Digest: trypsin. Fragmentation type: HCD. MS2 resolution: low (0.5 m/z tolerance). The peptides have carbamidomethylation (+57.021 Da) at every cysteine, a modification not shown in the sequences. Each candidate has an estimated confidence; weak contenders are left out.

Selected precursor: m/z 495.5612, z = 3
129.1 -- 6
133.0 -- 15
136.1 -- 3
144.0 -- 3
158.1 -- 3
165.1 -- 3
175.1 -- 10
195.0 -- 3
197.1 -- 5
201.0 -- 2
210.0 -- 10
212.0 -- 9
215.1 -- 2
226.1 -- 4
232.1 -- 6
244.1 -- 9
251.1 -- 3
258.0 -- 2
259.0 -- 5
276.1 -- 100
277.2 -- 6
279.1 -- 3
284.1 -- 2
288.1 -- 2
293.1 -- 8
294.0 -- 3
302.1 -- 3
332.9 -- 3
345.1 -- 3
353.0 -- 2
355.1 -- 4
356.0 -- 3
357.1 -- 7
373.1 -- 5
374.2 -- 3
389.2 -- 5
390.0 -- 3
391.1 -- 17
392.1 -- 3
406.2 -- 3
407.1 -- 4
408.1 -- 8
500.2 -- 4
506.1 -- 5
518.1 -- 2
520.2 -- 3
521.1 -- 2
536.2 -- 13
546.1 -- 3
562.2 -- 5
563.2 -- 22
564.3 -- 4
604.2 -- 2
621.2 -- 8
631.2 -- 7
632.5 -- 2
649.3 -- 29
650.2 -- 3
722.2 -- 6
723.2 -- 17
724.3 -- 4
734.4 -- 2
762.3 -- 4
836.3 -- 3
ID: KDYELLCGDN(+0.98)TR, probability 0.99
Modifications: deamidation on N10; Formula: C61H97N17O24S; Calculated mass: 1483.6613 Da; Explained intensity: 59%; Precursor neutral mass: 1483.662 Da
Fragment ions:
136.1	immonium Y
158.1	y1-NH3
175.1	y1
226.1	b2-H2O
244.1	b2
276.1	y2
389.2	b3-H2O
391.1	y3
392.1	y3 isotope
407.1	b3
506.1	y4
536.2	b4
563.2	y5
564.3	y5 isotope
621.2	y10++
649.3	b5
650.2	b5 isotope
723.2	y6
724.3	y6 isotope
762.3	b6
836.3	y7